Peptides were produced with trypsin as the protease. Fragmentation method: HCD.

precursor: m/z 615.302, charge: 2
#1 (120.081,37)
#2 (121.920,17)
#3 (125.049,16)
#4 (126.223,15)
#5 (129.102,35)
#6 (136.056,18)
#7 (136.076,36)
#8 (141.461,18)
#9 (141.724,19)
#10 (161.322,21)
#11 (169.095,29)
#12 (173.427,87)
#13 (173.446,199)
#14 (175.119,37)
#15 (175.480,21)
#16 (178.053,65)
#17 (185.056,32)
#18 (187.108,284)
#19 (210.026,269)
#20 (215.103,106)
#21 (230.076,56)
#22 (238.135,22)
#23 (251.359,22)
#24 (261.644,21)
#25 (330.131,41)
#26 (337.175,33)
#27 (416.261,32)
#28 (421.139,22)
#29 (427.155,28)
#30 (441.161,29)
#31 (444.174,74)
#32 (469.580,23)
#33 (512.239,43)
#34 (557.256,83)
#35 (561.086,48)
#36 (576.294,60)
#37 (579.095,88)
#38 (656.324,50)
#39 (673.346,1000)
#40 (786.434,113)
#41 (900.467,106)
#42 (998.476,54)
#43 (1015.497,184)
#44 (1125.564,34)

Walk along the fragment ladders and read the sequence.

Precursor neutral mass is 1228.589 Da (m/z 615.302, charge state 2+).

y series, C-terminal end first, starting from the mass of water plus a proton (19.018):
y1 175.119: +156.101 = R
y3 416.261: +241.142 = a gap that may be L/I + Q (this step gives no order)
y4 576.294: +160.033 = C(+57.02)
y5 673.346: +97.052 = P
y6 786.434: +113.088 = L/I
y7 900.467: +114.033 = N
y8 1015.497: +115.030 = D
Taking the last y ion from MH+ leaves 214.10 = a gap that may be D + V (this step gives no order)

Series: b; read from: N-terminus; start: a proton (1.007):
b2 215.103: +214.096 = a gap that may be D + V (this step gives no order)
b3 330.131: +115.028 = D
b4 444.174: +114.043 = N
b5 557.256: +113.082 = L/I

Putting the steps together: <gap 214.096>DNLPC(cam)<gap 241.142>R. This is not a full sequence. L is written for L/I.

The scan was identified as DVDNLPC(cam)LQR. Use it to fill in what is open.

214.096 = DV (calculated 214.095)
241.142 = LQ (calculated 241.143)
Peptide mass: 1228.587 Da (calculated).

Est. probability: 99%
Fragment assignments:
673.346,y5
187.108,a2
1015.497,y8
786.434,y6
215.103,b2
900.467,y7
557.256,b5
444.174,b4
576.294,y4
230.076,int. DN
998.476,y8-NH3
656.324,y5-NH3
330.131,b3
175.119,y1
337.175,y5 2+
416.261,y3